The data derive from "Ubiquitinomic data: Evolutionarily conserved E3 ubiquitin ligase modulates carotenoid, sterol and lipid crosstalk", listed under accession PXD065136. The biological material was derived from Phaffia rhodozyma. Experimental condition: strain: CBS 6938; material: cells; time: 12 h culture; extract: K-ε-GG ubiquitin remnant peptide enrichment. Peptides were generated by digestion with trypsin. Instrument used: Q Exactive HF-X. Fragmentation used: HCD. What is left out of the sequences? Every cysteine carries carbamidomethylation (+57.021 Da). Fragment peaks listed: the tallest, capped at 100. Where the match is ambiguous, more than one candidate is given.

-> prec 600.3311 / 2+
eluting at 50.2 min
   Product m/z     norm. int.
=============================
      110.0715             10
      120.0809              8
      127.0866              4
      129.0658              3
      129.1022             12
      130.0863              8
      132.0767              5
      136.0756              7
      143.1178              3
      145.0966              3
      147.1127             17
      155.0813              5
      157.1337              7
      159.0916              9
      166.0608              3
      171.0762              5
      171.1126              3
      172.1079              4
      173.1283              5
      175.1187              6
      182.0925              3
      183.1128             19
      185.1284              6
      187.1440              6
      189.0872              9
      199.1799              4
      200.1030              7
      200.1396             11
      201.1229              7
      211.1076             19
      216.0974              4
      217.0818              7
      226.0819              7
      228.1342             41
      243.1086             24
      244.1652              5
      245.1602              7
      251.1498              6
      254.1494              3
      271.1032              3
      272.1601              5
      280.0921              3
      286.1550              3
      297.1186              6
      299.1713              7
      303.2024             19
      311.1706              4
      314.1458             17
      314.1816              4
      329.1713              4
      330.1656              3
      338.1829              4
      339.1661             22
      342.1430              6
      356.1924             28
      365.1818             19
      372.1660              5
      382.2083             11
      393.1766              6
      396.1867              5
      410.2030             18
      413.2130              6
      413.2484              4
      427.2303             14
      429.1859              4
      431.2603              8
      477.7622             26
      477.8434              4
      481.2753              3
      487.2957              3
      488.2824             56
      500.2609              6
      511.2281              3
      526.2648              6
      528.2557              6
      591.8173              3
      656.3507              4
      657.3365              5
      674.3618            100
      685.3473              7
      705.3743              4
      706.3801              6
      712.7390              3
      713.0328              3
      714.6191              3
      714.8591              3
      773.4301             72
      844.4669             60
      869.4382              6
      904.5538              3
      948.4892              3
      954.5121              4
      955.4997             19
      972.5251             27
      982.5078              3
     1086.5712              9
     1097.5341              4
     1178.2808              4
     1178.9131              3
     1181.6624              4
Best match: LNQAVWGQGVK
Probability correct: 99%
Next best: none
Modifications: none; Monoisotopic mass: 1198.6459 Da; Precursor mass error: +1.5 ppm; Matched intensity: 65%; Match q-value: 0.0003; Protein: 60s ribosomal protein l31 (A0A0F7SMD5)
Annotation: y6 (674.36); y7 (773.43); y8 (844.47); y5 (488.28); b2 (228.13); b3 (356.19); y9 (972.53); int(NQ) (243.11); b3-NH3 (339.17); b2-NH3 (211.11); y3 (303.20); y9-NH3 (955.50); b4-NH3 (410.20); int(NQA) (314.15); y1 (147.11); b4 (427.23); y1-H2O (129.10); a2 (200.14); imm. W (159.09); y10 (1086.57); y1-NH3 (130.09); y4 (431.26); int(QAV) (299.17); int(QA) (200.10); int(NQAV) (413.21); y6-NH3 (657.34); int(WGQ) (372.17); b3-H2O (338.18); int(WGQG) (429.19); int(QA-CO) (172.11); y6-NH3++ (329.17); y4-H2O (413.25); int(AV) (171.11); int(AV-CO) (143.12); prec-NH3++ (591.82); int(VW) (286.16)